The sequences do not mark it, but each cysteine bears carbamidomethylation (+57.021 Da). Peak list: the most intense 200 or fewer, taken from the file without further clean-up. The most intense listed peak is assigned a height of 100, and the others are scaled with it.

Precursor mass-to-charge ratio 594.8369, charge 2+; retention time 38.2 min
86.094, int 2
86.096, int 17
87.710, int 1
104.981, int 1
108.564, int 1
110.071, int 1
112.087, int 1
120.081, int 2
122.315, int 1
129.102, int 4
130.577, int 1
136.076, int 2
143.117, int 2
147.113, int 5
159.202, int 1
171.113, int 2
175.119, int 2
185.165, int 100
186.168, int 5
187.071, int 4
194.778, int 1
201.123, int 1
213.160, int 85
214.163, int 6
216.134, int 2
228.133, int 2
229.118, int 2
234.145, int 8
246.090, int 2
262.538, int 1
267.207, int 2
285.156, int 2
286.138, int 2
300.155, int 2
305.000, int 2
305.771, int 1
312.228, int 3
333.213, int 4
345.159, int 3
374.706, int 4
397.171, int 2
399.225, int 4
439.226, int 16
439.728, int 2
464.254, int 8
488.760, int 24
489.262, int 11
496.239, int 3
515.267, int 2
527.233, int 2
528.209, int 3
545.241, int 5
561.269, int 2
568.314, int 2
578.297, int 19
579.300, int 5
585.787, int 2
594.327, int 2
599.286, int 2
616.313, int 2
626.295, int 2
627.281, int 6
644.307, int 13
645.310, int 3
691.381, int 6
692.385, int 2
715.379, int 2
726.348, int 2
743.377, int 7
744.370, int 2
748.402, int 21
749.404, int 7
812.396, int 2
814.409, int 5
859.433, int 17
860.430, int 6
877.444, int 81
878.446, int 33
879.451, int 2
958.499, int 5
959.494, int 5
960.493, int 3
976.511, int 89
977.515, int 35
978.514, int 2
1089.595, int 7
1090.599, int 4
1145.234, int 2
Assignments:
  147.113 y1 +K
  234.145 y2 +S
  333.213 y3 +V
  464.254 y4 +M
  578.297 y5 +N
  691.381 y6 +I
  748.402 y7 +G
  374.706 y7(2+)
  877.444 y8 +E
  439.226 y8(2+)
  976.511 y9 +V
  488.760 y9(2+)
  1089.595 y10 +L
  213.160 b2 +VL
  312.228 b3 +V
  129.102 y1-H2O
  216.134 y2-H2O
  561.269 y5-NH3
  859.433 y8-H2O
  958.499 y9-H2O
  185.165 a2
  143.117 GI-CO internal
  171.113 GI internal
  187.071 EG internal
  201.123 VE-CO internal
  228.133 IN internal
  229.118 VE internal
  246.090 NM internal
  285.156 GIN internal
  286.138 VEG internal
  300.155 EGI internal
  345.159 NMV internal
  399.225 LVEG internal
  86.096 imm. L/I
  186.168 a2 iso1
  214.163 b2 iso1
  439.728 y8(2+) iso1
  489.262 y9(2+) iso1
  579.300 y5 iso1
  692.385 y6 iso1
  749.404 y7 iso1
  860.430 y8-H2O iso1
  878.446 y8 iso1
  879.451 y8 iso2
  959.494 y9-H2O iso1
  960.493 y9-H2O iso2
  977.515 y9 iso1
  978.514 y9 iso2
  1090.599 y10 iso1
Top hit: VLVEGINMVSK
Certainty: near certain
Modified residues: none
Theoretical neutral mass: 1187.6584 Da
Precursor error: +0.7 ppm
Protein's organism: Prevotella intermedia
Measured neutral mass: 1187.659 Da

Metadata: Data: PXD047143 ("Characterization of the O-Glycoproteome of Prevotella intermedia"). The specimen is from Prevotella intermedia ATCC 25611 = DSM 20706. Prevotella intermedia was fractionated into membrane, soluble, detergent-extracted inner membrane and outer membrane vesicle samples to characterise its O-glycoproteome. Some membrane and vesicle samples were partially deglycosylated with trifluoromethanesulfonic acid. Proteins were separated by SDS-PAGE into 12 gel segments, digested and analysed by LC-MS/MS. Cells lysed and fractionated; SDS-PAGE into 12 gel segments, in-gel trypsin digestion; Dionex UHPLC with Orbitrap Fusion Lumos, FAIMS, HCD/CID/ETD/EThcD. The sample: strain: ATCC 25611. Digestion protease: trypsin. Acquired on Orbitrap Fusion Lumos.